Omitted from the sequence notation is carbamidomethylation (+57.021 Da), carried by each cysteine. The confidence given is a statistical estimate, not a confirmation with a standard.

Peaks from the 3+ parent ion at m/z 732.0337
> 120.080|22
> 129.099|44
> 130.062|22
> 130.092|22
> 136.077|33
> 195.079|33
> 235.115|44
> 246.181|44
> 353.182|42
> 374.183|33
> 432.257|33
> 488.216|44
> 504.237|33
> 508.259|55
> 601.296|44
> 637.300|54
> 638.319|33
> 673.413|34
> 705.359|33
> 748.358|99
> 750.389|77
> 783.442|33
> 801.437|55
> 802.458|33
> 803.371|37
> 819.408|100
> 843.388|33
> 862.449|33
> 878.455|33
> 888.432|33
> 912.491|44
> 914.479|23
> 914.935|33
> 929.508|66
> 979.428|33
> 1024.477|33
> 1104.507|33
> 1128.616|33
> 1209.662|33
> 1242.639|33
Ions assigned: 246.18 = y2 +VK | 432.26 = y3 +W | 673.41 = y5 +LQ | 929.51 = y7 +QQ | 1128.62 = y9 +QA | 488.22 = b4 | 601.30 = b5 +I | 748.36 = b6 +F | 819.41 = b7 +A | 979.43 = b8 +C | 912.49 = y7-NH3 | 195.08 = b2-NH3 | 705.36 = internal-PEFIFA | 120.08 = immonium F
Candidate sequences:
  NPEFIFACSQAQQLQWVK (0.90)
PTMs: only the fixed ones; Chemical formula: C100H148N26O28S; Mass error: +5.3 ppm; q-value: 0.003; Precursor neutral mass: 2193.079 Da; Order not fixed by the main ion series: N1-F4, Q10-A11, L14-Q15, V17-K18

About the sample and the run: The origin of the sample is Sus scrofa domesticus. Sperm pellets extracted in urea/thiourea/CHAPS buffer, cleaned by 1D SDS-PAGE, in-gel trypsin digestion; nanoLC C18 180 min gradient on TripleTOF 5600, data-dependent acquisition for the spectral library and SWATH for quantification. Digestion of the proteins employed trypsin. What were the spectra measured on? TripleTOF 5600.